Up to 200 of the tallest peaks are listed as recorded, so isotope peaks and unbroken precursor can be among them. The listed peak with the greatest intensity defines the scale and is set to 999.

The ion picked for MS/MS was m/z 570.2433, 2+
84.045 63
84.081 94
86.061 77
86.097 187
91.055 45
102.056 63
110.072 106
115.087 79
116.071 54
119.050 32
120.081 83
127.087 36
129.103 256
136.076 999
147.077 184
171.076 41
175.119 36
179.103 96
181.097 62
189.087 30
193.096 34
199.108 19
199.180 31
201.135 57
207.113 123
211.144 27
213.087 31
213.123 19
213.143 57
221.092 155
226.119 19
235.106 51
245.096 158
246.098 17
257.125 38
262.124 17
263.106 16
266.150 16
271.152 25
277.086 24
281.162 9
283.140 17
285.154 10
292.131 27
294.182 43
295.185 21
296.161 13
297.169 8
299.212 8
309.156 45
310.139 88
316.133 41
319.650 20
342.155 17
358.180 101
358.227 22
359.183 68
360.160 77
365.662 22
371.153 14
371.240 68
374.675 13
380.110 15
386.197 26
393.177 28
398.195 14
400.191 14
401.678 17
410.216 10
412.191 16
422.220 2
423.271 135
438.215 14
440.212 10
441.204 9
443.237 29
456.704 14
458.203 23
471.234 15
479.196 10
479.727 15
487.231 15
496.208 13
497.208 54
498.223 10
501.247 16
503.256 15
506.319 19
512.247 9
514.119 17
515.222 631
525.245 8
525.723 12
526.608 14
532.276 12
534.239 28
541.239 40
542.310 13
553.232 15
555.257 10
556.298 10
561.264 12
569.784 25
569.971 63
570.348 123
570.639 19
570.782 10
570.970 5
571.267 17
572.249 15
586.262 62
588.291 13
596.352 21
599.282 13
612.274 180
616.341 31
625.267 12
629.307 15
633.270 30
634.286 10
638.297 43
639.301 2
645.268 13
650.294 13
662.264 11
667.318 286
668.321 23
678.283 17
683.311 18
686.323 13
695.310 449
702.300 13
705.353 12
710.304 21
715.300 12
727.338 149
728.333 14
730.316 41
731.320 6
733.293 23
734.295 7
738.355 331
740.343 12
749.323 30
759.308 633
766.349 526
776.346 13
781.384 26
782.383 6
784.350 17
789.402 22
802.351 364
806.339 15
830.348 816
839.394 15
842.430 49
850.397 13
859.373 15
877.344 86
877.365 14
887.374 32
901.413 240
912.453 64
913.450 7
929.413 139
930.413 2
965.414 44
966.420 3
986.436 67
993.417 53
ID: GGREDPM(ox)AYGA
Match probability: 99%
Mods: oxidation on M7 | Elemental formula: C46H70N14O18S | Explained intensity: 50% | From protein: Ameloblastin (AMBN, Q9NP70) | Measured neutral mass: 1138.472 Da
Fragment annotation:
* 84.045 = immonium E-18
* 102.056 = immonium E
* 136.076 = immonium Y
* 147.077 = y2
* 271.152 = b3
* 292.131 = y3-18
* 310.139 = y3
* 316.133 = internal-PM(ox)A
* 371.153 = b7-18^2
* 400.191 = b4
* 458.203 = internal-GRED
* 479.196 = internal-PM(ox)AY
* 497.208 = b9^2
* 515.222 = b5
* 525.723 = b10^2
* 561.264 = y6-64
* 612.274 = b6
* 625.267 = y6
* 695.310 = b7-64
* 731.320 = a7
* 759.308 = b7
* 766.349 = b8-64
* 802.351 = a8
* 830.348 = b8
* 929.413 = b9-64
* 930.413 = b9-64 iso1
* 965.414 = a9
* 966.420 = a9 iso1
* 986.436 = b10-64
* 993.417 = b9

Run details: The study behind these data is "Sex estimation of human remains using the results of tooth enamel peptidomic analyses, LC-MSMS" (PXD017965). Sample organism: Homo sapiens. Conditions of this sample: material: tooth enamel (archaeological remains). Take into account that no protease digestion was applied to these peptides. Note that the instrument was Q Exactive.